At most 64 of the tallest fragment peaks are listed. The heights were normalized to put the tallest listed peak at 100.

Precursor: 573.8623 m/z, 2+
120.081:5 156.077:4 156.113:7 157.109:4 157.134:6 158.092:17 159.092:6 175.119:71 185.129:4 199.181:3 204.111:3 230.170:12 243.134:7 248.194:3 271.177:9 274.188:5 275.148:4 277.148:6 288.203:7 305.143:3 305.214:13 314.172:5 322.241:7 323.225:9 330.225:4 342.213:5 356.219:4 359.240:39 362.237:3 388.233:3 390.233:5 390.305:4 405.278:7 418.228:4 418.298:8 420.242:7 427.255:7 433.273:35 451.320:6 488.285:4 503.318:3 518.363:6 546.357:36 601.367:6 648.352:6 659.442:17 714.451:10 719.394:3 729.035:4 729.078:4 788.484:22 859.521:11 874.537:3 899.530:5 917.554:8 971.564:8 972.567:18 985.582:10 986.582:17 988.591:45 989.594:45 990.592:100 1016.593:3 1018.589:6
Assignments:
* 175.119 = y1
* 288.203 = y2
* 359.240 = y3
* 488.285 = y4
* 601.367 = y5
* 714.451 = y6
* 433.273 = b1
* 546.357 = b2
* 659.442 = b3
* 788.484 = b4
* 859.521 = b5
* 157.109 = y1-H2O
* 158.092 = y1-NH3
* 271.177 = y2-NH3
* 342.213 = y3-NH3
* 405.278 = a1
* 518.363 = a2
* 314.172 = internal-LEA
* 356.219 = internal-ILE
* 427.255 = internal-ILEA
* 305.214 = cleaved tag
Best hit: [TMTpro]-QILEALR
Assignment confidence: 0.90
Next best: [TMTpro]-QLLEALR [0.10]
Leucine and isoleucine cannot be told apart here.
PTMs: a TMTpro tag on the N-terminus; Molecular formula: C45[13C]7H92N12[15N]2O14; Precursor error: +0.7 ppm; Intensity explained: 44%; Backbone bonds with an ion: 6 of 6; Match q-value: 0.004; Order not fixed by the main ion series: none

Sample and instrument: Sample source (organism): Rattus norvegicus. Sample conditions: material: whole brain. Cleaved with trypsin. Tandem mass spectra were obtained on Orbitrap Fusion by means of HCD fragmentation.